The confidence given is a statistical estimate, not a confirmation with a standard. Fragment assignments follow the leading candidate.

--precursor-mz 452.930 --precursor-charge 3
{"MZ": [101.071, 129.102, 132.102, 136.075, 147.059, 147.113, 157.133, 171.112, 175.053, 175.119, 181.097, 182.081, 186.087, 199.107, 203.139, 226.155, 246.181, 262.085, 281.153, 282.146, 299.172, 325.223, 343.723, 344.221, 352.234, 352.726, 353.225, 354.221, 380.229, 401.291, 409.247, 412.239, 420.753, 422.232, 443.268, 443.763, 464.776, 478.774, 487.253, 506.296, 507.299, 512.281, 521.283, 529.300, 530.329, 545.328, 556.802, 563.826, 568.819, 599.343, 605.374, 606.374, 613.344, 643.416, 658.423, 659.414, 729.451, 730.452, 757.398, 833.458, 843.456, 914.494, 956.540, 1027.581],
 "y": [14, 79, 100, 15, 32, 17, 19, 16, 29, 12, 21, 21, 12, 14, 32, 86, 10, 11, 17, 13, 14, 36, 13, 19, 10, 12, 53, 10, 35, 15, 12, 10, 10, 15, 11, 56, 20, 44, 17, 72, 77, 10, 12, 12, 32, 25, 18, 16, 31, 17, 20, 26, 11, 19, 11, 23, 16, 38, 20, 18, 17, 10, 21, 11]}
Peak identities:
| m/z | ion |
|---|---|
| 132.102 | y1+ |
| 203.139 | y2+ |
| 422.232 | b8++ |
| 478.774 | b9++ |
| 529.300 | b5+ |
| 568.819 | b11-H2O++ |
| 613.344 | b12++ |
| 843.456 | b8+ |
| 956.540 | b9+ |
Best candidate: KASELGKEIPTAL
Reliability: 0.90
Modifications: none | Theoretical neutral mass: 1355.7660 Da | Share of listed intensity explained: 18% | Bond coverage: 5 of 12 | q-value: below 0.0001 | Measured neutral mass: 1355.768 Da | Order not fixed by the main ion series: K1-L5, G6-E8, P10-T11

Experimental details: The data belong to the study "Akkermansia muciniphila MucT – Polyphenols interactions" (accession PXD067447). This sample is of Akkermansia muciniphila ATCC BAA-835 origin. Protease for the digest: trypsin. The fragmentation method was HCD, and the measurements were made on Orbitrap Exploris 480.